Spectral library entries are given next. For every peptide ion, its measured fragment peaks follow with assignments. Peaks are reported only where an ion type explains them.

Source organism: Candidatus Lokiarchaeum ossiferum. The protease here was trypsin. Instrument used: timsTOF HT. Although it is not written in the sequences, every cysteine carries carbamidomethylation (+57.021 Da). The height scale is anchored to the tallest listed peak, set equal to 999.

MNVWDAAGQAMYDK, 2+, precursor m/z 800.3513
246.089 322 b2
345.158 311 b3
531.234 123 b4
556.247 134 y4
619.769 105 y11-NH3^2
646.276 142 b5
770.325 148 b7-H2O
788.333 276 b7
791.832 157 precursor-NH3^2
812.363 999 y7
883.401 426 y8
954.438 649 y9
1069.460 472 y10
1070.468 598 y10+i
1255.543 656 y11
Conf.: secure

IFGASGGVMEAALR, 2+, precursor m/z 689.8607
233.167 106 a2
261.162 107 b2
318.178 296 b3
361.224 99 a4
389.216 92 b4
430.277 45 y4
458.233 54 b5-H2O
550.780 134 y12-H2O^2
559.325 117 y5
624.322 82 y13-H2O^2
624.812 41 y13-NH3^2
633.322 413 y13^2
680.851 145 precursor-H2O^2
789.435 124 y7
846.454 364 y8
903.474 609 y9
990.505 790 y10
1061.559 104 y11
1100.561 42 y12-H2O
1118.565 999 y12
1265.620 56 y13
Conf.: secure

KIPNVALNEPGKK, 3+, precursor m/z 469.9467
276.678 62 b5^2
311.174 76 int(PNV)
382.212 172 int(PNVA)
384.715 131 y7-NH3^2
428.747 72 y8^2
429.281 609 y4
453.280 153 b4
524.354 118 a5
526.288 100 y10-H2O^2
535.306 104 y10^2
535.324 68 b5-NH3
540.309 115 y5-H2O
552.350 421 b5
558.327 249 y5
575.313 73 y11-NH3^2
583.832 481 y11^2
595.395 116 a6
606.355 106 b6-NH3
623.392 274 b6
655.338 298 y6-NH3
672.370 575 y6
736.474 109 b7
768.434 68 y7-NH3
785.448 999 y7
833.476 105 b8-NH3
850.512 181 b8
856.493 604 y8
979.553 65 b9
1069.606 142 y10
Conf.: secure